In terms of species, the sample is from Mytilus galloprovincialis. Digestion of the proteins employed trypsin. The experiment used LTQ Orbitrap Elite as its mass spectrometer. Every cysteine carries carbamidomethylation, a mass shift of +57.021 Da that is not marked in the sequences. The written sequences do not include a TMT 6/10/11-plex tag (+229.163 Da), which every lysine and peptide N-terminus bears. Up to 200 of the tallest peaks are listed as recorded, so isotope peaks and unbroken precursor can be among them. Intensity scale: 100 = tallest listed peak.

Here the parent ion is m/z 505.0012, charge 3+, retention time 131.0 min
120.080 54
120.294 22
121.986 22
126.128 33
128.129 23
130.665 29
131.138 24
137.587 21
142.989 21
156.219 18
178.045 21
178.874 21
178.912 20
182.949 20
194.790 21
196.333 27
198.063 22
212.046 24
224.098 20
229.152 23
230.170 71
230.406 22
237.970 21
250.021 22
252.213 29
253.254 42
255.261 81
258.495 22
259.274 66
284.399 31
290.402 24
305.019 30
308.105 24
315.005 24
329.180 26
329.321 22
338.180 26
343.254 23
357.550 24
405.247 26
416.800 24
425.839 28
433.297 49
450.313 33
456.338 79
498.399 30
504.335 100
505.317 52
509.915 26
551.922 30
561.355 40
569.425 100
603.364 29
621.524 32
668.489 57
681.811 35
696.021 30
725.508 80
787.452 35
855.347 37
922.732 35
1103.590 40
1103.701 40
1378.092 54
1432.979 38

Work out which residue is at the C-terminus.
K, that is, lysine.

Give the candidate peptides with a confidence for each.
ILLVGQVGAGK
Chance of being right: 0.98

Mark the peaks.
126.128 reporter ion; 128.129 reporter ion; 131.138 reporter ion; 230.170 tag ion; 343.254 b1+; 433.297 y2+; 456.338 b2+; 561.355 y4+; 569.425 b3+; 668.489 b4+; 725.508 b5+

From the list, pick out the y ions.
y2 and y4.

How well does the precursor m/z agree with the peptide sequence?
Calculated m/z: 505.0008; error: +0.8 ppm.